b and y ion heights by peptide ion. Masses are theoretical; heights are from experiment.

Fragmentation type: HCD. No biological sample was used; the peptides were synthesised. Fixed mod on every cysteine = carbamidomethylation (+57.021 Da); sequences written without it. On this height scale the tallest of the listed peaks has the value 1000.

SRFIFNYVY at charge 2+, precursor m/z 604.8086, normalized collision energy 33
182.081	365 y1
244.140	24 b2
281.150	120 y2
326.184	9 b5(2+)
383.206	45 b6(2+)
391.209	26 b3
444.213	3 y3
464.737	106 b7(2+)
504.293	162 b4
651.361	139 b5
765.404	1000 b6
928.468	935 b7
1027.536	158 b8

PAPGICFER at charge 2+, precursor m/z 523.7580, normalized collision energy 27
169.097	109 b2
175.119	7 y1
266.150	2 b3
304.162	2 y2
323.171	4 b4
362.676	2 y5(2+)
391.187	1 y6(2+)
436.255	5 b5
439.713	1000 y7(2+)
451.230	6 y3
475.232	54 y8(2+)
596.286	1 b6
611.261	32 y4
724.345	14 y5
781.366	40 y6
872.397	2 b8
878.419	250 y7
949.456	23 y8

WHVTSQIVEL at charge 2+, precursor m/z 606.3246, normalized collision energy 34
132.102	384 y1
261.145	104 y2
324.146	240 b2
360.213	66 y3
370.180	35 b6(2+)
423.214	180 b3
524.262	79 b4
739.352	633 b6
852.436	1000 b7
951.505	396 b8
1080.547	150 b9

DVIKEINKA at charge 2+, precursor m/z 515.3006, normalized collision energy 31
215.103	1000 b2
218.150	529 y2
328.187	140 b3
332.193	269 y3
408.253	227 y7(2+)
445.277	227 y4

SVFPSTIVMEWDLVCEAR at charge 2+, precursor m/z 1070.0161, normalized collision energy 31
175.119	343 y1
187.108	309 b2
246.156	210 y2
431.229	66 b4
535.229	429 y4
634.298	191 y5
732.393	61 b7
747.382	486 y6
862.409	410 y7
1048.488	548 y8
1177.531	490 y9
1308.571	1000 y10
1407.640	843 y11
1520.724	201 y12

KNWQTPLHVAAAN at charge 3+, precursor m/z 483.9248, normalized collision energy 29
133.061	914 y1
204.098	76 y2
243.145	26 b2
279.145	31 b4(2+)
348.195	29 y7(2+)
429.224	21 b3
503.267	661 b8(2+)
552.801	397 b9(2+)
557.283	66 b4
588.320	766 b10(2+)
623.838	1000 b11(2+)
658.331	47 b5
659.357	379 b12(2+)
868.468	112 b7
1005.526	54 b8

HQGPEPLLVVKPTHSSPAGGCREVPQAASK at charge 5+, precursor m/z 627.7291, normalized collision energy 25
147.113	37 y1
234.145	76 y2
266.125	250 b2
275.124	57 b5(2+)
305.182	31 y3
323.146	81 b3
323.651	304 b6(2+)
380.193	70 b7(2+)
436.735	91 b8(2+)
476.574	331 y14(3+)
486.269	61 b9(2+)
505.584	29 y15(3+)
511.956	131 b14(3+)
540.967	164 b15(3+)
549.242	749 b5
569.977	173 b16(3+)
580.281	41 y17(3+)
601.330	64 y6
602.328	34 b17(3+)
630.312	72 y12(2+)
646.315	323 y19(3+)
665.830	107 y13(2+)
689.013	280 y20(3+)
698.901	49 b13(2+)
714.357	1000 y14(2+)
722.036	396 y21(3+)
755.059	658 y22(3+)
757.873	261 y15(2+)
759.378	523 b7
767.430	87 b14(2+)
792.753	740 y23(3+)
801.389	336 y16(2+)
829.441	25 y8
830.448	117 y24(3+)
845.436	69 b24(3+)
854.462	75 b16(2+)
862.799	215 y25(3+)
869.918	40 y17(2+)
872.462	253 b8
905.813	31 y26(3+)
920.442	31 y18(2+)
944.152	26 b27(3+)
968.968	345 y19(2+)
971.531	46 b9
1033.016	40 y20(2+)
1070.599	37 b10
1082.550	35 y21(2+)

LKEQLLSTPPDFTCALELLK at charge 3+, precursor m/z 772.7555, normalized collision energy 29
147.113	69 y1
242.186	16 b2
260.197	36 y2
371.229	10 b3
373.281	24 y3
423.741	22 y7(2+)
474.265	12 y8(2+)
499.287	30 b4
502.324	36 y4
547.799	13 y9(2+)
612.372	45 b5
615.408	31 y5
653.839	69 y11(2+)
686.445	42 y6
702.366	1000 y12(2+)
725.456	64 b6
752.889	37 y13(2+)
812.488	29 b7
846.475	113 y7
913.535	182 b8
947.523	95 y8
973.519	20 y17(2+)
1094.591	47 y9
1209.618	50 y10
1306.671	142 y11
1403.724	42 y12

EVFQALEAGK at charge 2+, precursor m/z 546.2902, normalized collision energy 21
147.113	282 y1
204.134	121 y2
229.118	1000 b2
275.171	238 y3
358.701	112 y7(2+)
376.187	116 b3
404.214	307 y4
432.235	635 y8(2+)
517.298	385 y5
588.335	650 y6
716.394	280 y7
863.462	608 y8

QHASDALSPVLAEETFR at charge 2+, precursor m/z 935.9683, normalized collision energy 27
175.119	81 y1
266.125	375 b2
337.162	237 b3
423.235	77 y3
424.194	37 b4
539.221	87 b5
552.278	68 y4
610.258	121 b6
681.320	88 y5
723.342	172 b7
752.357	219 y6
810.374	139 b8
865.441	124 y7
871.939	138 y16(2+)
964.510	38 y8
1061.563	1000 y9
1148.595	866 y10
1261.679	334 y11
1332.716	318 y12
1447.743	122 y13
1534.775	298 y14
1605.812	425 y15

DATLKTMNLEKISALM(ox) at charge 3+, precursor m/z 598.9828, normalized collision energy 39
166.053	1000 y1
187.071	198 b2
279.137	142 y2
288.119	226 b3
350.174	26 y3
401.203	28 b4
437.206	41 y4
529.298	78 b5
550.291	28 y5
559.282	21 b10(2+)
623.329	22 b11(2+)
630.346	88 b6
678.385	54 y6
761.386	42 b7
807.428	58 y7
875.429	75 b8
988.513	37 b9
1117.556	50 b10

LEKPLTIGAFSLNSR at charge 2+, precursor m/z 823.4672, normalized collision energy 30
175.119	22 y1
243.134	107 b2
262.151	15 y2
371.229	59 b3
376.194	21 y3
468.282	35 b4
489.278	19 y4
533.288	3 y10(2+)
576.310	58 y5
581.366	51 b5
638.356	138 y12(2+)
682.413	60 b6
702.404	443 y13(2+)
723.378	84 y6
766.925	24 y14(2+)
794.416	73 y7
795.497	62 b7
851.437	492 y8
923.556	10 b9
964.521	203 y9
1065.569	255 y10
1070.625	7 b10
1178.653	89 y11
1275.706	1000 y12
1403.801	28 y13